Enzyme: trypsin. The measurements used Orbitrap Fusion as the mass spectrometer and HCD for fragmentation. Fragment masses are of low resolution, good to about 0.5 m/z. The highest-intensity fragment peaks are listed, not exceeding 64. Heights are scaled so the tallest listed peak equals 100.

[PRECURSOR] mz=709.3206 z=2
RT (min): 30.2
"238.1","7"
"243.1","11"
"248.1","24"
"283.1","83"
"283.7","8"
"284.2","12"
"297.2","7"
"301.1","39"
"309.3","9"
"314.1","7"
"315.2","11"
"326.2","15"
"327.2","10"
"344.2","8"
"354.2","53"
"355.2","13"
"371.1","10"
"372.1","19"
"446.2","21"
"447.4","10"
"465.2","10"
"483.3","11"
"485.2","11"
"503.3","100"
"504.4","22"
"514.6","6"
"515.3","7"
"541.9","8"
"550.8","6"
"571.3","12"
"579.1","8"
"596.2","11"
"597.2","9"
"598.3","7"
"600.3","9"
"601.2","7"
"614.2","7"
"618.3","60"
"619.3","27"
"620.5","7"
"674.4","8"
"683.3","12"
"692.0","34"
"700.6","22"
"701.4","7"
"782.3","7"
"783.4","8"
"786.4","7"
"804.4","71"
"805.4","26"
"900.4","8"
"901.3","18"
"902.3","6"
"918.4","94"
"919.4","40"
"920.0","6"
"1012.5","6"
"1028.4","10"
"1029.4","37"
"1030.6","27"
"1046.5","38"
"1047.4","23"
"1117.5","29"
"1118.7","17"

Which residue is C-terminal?
Lysine, written K.

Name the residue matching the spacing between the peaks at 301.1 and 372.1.
Subtraction gives 71.0, which matches the residue mass of alanine (A) (71.0).

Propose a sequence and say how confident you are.
- EGNAQNWDGPTTK | 99%

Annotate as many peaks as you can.
248.1  y2
283.1  b3-H2O
301.1  b3
344.2  a4
372.1  b4
446.2  y4
483.3  b5-NH3
485.2  y5-H2O
503.3  y5
504.4  y5 13C
596.2  b6-H2O
600.3  y6-H2O
614.2  b6
618.3  y6
619.3  y6 13C
700.6  parent-H2O++
782.3  b7-H2O
783.4  b7-NH3
786.4  y7-H2O
804.4  y7
805.4  y7 13C
900.4  y8-H2O
918.4  y8
919.4  y8 13C
1028.4  y9-H2O
1029.4  y9-NH3
1030.6  y9-NH3 13C
1046.5  y9
1047.4  y9 13C
1117.5  y10
1118.7  y10 13C

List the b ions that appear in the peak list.
b3, b4 and b6.